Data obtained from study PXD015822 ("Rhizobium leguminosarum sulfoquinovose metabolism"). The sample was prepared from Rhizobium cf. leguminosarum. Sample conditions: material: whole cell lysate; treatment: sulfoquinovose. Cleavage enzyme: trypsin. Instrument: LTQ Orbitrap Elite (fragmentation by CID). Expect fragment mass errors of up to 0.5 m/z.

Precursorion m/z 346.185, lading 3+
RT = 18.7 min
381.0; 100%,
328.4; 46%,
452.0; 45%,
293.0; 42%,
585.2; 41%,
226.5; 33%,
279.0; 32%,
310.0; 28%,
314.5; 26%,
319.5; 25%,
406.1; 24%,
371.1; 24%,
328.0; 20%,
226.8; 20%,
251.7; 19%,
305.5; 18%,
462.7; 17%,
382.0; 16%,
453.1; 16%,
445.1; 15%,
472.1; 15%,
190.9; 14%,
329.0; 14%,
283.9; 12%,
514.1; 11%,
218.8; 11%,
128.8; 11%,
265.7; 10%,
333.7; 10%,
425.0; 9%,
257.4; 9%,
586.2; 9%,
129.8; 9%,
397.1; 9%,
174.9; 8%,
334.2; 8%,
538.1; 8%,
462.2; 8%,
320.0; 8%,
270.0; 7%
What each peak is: 310.0 [y2]; 381.0 [y3]; 452.0 [y4]; 226.5 [y4++]; 462.2 [y8++]; 270.0 [b2]; 514.1 [b4]; 257.4 [b4++]; 585.2 [b5]; 293.0 [b5++]; 328.4 [b6++]; 371.1 [a3]; 319.5 [y6++ or b6-H2O++]; 453.1 [y4 iso1]; 586.2 [b5 iso1]
Candidate: IREDAAAYK
Chance of being right: 98%
Intensity explained: 55%; Bonds covered: 6 of 8; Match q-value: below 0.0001; Observed mass: 1035.533 Da